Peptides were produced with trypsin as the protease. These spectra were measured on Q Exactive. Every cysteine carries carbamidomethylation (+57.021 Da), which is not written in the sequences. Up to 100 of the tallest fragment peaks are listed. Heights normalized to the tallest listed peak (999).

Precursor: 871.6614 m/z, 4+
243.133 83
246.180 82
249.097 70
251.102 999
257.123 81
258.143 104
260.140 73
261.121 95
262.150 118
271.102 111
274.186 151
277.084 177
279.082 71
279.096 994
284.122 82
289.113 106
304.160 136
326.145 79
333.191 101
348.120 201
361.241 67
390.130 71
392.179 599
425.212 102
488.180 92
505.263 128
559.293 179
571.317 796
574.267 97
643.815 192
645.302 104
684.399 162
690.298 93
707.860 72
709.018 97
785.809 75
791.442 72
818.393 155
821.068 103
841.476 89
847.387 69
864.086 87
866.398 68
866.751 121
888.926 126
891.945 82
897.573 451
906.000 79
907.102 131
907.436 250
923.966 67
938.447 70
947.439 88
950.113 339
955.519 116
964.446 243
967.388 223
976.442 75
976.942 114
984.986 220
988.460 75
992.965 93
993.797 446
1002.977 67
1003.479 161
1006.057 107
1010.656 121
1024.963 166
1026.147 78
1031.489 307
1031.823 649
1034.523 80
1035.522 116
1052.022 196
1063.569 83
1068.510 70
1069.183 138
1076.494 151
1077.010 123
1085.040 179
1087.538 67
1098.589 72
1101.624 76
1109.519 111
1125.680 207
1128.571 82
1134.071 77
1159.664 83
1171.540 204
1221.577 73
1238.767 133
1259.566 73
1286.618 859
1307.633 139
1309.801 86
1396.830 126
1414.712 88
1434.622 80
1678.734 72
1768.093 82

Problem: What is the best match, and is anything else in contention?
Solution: DYLLMEEEFIRNQEQMKPLEEKQEEER
Confidence in the match: 99%
Next best: -

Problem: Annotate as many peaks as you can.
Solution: 304.160 = y2, 690.298 = y5, 818.393 = y6, 947.439 = y7, 1286.618 = y10, 643.815 = y10++, 1414.712 = y11, 707.860 = y11++, 821.068 = y19+++, 864.086 = y20+++, 907.102 = y21+++, 950.113 = y22+++, 993.797 = y23+++, 1031.489 = y24+++, 1069.183 = y25+++, 279.096 = b2, 392.179 = b3, 505.263 = b4, 251.102 = a2, 390.130 = internal MEE, 907.436 = y21+++ isotope, 1031.823 = y24+++ isotope